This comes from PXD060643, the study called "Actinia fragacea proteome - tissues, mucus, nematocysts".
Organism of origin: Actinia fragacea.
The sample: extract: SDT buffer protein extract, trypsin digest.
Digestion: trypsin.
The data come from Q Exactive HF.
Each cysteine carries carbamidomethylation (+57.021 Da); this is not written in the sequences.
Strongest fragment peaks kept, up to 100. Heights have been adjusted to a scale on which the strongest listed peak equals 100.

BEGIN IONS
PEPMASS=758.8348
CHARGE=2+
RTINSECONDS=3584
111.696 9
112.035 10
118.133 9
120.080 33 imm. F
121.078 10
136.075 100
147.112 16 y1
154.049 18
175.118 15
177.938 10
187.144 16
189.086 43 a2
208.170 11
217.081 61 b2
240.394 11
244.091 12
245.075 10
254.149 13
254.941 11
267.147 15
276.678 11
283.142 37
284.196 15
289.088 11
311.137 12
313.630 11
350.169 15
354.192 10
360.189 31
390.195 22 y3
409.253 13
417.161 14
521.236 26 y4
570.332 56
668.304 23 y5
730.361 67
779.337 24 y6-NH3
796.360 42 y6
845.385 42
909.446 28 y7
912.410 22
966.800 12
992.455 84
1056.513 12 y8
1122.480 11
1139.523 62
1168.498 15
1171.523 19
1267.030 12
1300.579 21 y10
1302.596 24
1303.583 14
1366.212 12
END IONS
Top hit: SEEDFIQFMNEK (firm)
Modified residues: none
Molecular formula: C66H97N15O24S
Calculated monoisotopic mass: 1515.6552 Da
Bonds covered: 8 of 11
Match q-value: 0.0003